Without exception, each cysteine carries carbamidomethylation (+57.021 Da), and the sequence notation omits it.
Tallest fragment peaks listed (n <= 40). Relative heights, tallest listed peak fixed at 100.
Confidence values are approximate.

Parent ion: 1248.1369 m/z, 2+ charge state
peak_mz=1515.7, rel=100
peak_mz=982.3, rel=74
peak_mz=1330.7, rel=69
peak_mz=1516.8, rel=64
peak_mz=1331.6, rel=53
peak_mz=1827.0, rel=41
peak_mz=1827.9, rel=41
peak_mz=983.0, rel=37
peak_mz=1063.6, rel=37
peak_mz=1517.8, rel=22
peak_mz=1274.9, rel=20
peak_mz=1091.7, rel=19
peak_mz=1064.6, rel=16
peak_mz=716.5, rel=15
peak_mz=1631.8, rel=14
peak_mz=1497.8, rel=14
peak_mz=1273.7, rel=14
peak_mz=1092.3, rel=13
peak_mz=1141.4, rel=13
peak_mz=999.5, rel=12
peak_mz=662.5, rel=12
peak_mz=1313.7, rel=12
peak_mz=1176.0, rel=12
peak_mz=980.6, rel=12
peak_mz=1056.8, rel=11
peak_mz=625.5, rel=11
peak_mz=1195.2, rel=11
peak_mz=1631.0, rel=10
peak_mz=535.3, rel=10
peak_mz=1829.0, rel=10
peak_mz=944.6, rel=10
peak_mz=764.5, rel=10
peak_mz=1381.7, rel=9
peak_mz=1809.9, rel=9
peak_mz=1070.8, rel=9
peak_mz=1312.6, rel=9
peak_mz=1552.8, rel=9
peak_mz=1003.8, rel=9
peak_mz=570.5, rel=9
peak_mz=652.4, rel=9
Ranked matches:
* VVDALGNPVDGKGPLGNTETDAVEK 90%
Calculated mass: 2494.2551 Da; Error: +1.7 ppm; Bond coverage: 9 of 24; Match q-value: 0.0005
Peak assignments:
y15	1515.7
y13	1330.7
y15 13C	1516.8
y13 13C	1331.6
y18	1827.0
y18 13C	1827.9
y10	1063.6
y22++	1091.7
y10 13C	1064.6
y15-H2O	1497.8
y12	1273.7
y20++	999.5
y6	662.5
y13-NH3	1313.7
b10	980.6
y16	1631.0
y18-NH3	1809.9
y13-H2O	1312.6
b7-NH3	652.4

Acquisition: Enzymatic digestion was performed using trypsin. Tandem mass spectra were obtained on LTQ Orbitrap Velos. MS2 resolution: low (0.5 m/z tolerance).